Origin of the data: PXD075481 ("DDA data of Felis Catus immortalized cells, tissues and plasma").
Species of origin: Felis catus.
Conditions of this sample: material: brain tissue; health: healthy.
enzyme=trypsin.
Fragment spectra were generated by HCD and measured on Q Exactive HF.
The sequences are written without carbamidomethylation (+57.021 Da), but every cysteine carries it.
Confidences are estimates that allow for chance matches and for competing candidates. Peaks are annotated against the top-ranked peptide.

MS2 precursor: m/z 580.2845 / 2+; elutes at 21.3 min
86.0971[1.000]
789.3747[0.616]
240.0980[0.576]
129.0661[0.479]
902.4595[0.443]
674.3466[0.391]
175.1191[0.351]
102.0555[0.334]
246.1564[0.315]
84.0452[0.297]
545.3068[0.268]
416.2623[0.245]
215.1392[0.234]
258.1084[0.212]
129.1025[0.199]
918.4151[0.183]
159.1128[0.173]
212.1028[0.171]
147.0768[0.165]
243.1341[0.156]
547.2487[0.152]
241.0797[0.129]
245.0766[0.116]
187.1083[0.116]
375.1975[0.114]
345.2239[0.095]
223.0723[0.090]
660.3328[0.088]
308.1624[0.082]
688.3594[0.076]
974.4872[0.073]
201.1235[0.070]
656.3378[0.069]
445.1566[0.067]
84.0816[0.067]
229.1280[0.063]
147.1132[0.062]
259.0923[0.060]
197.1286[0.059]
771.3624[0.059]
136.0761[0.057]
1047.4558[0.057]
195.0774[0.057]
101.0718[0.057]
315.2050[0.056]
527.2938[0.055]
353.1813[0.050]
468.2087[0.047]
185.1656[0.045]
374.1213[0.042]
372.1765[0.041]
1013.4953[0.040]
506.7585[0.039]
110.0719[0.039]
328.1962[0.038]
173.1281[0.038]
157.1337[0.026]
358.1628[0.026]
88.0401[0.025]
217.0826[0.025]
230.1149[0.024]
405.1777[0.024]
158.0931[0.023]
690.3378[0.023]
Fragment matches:
y1 +R	175.1191
y2 +A	246.1564
y3 +V	345.2239
y4 +A	416.2623
y5 +E	545.3068
y6 +E	674.3466
y7 +D	789.3747
y8 +L	902.4595
b2 +EQ	258.1084
y1-NH3	158.0931
y2-NH3	229.1280
y3-NH3	328.1962
y5-H2O	527.2938
y6-H2O	656.3378
y7-H2O	771.3624
y9-NH3	1013.4953
y9-H2O^2	506.7585
b2-H2O	240.0980
b2-NH3	241.0797
b3-H2O	353.1813
b4-H2O	468.2087
a1	102.0555
a2	230.1149
int DE-CO	217.0826
int DE	245.0766
int EE	259.0923
int LDE	358.1628
int DEE	374.1213
int DEEA	445.1566
immonium E-H2O	84.0452
immonium L/I	86.0971
immonium D	88.0401
immonium Q	101.0718
Hits: {"EQLDEEAVAR": "high, 99%"}
Precursor mass error: +2.4 ppm; Explained intensity: 65%; Bonds covered: 8 of 9; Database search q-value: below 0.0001; Protein match: Myosin heavy chain 14 (MYH14, A0ABI8A7B1); Location: 1318-1327; Organism: Felis catus; Precursor neutral mass: 1158.554 Da